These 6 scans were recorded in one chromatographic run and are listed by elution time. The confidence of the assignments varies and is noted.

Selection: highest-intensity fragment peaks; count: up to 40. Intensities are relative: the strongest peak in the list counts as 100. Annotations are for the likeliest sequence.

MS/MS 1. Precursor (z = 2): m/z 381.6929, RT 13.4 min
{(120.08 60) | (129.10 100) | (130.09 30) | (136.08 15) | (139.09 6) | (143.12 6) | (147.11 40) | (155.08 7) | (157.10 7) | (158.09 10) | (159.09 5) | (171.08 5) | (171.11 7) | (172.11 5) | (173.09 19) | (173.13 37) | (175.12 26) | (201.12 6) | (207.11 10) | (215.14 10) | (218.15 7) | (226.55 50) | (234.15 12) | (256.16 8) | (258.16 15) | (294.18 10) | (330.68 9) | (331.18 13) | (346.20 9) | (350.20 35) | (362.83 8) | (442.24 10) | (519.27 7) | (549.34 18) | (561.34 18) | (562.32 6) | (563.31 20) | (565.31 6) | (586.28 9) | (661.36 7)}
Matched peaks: no ion series assigned
Top hit: unassigned

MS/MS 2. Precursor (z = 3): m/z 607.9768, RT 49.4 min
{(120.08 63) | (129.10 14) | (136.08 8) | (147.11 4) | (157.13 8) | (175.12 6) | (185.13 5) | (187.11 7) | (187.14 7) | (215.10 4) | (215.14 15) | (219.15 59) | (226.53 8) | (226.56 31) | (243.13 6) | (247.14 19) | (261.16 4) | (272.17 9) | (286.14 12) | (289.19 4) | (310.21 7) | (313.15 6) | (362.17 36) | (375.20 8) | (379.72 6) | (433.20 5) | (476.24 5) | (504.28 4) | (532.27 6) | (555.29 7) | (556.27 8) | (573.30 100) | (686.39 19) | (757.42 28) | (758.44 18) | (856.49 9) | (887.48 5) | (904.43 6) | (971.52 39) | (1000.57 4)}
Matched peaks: no ion series assigned
Top hit: no peptide assigned

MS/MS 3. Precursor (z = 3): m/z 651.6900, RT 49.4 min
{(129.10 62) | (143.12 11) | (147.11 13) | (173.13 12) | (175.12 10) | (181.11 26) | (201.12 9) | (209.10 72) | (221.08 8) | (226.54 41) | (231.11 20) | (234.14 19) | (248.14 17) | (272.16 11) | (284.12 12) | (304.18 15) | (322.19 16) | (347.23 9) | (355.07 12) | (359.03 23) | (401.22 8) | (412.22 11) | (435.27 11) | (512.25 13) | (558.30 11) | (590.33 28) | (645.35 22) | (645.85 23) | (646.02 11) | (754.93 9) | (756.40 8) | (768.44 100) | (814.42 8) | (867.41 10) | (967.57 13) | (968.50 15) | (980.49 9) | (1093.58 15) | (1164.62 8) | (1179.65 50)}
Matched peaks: {"147.11": "y1 +K", "768.44": "y7", "129.10": "y1-18", "646.02": "parent-17^3"}
Top hit: KPAPLGYTNDKGHNTLVK, probability 0.60

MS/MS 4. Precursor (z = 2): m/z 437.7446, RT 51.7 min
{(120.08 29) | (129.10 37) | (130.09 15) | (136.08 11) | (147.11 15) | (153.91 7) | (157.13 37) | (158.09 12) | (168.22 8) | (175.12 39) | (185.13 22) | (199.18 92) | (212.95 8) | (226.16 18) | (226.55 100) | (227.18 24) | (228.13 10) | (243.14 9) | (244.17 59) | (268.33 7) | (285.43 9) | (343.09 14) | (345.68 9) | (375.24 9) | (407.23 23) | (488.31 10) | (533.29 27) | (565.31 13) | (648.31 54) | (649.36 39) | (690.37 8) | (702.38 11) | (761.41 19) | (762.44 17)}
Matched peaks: no ion series assigned
Top hit: no reliable match

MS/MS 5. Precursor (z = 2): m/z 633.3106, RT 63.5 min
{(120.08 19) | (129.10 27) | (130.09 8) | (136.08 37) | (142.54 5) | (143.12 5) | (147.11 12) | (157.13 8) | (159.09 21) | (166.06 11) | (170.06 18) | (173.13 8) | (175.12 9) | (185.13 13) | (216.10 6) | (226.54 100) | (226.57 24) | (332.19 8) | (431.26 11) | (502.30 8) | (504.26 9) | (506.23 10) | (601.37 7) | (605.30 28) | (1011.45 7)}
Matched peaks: no ion series assigned
Top hit: unassigned

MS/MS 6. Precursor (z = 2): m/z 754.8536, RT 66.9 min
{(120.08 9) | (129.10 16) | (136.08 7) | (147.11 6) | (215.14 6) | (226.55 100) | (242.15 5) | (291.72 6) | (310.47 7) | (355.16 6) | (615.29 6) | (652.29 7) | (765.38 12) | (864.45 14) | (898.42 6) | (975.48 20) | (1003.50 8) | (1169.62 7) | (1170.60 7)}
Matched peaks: {"147.11": "y1 +K", "652.29": "y5", "765.38": "y6 +L", "864.45": "y7 +V", "129.10": "y1-18", "120.08": "imm. F"}
Top hit: TGGENWVLFNDEK, probability 0.90

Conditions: The specimen is from Fomitopsis pinicola. Shotgun proteomics compared the brown-rot fungus Fomitopsis pinicola grown in solid-state culture on pine wood under normoxia (air) and anoxia (nitrogen). The aim was to characterise the molecular changes, including wood-degrading enzymes, induced by each atmosphere. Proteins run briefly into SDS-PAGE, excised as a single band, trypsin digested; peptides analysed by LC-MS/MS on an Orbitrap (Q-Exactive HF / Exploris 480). The peptides come from proteins digested with trypsin. Data were collected on Orbitrap Exploris 480.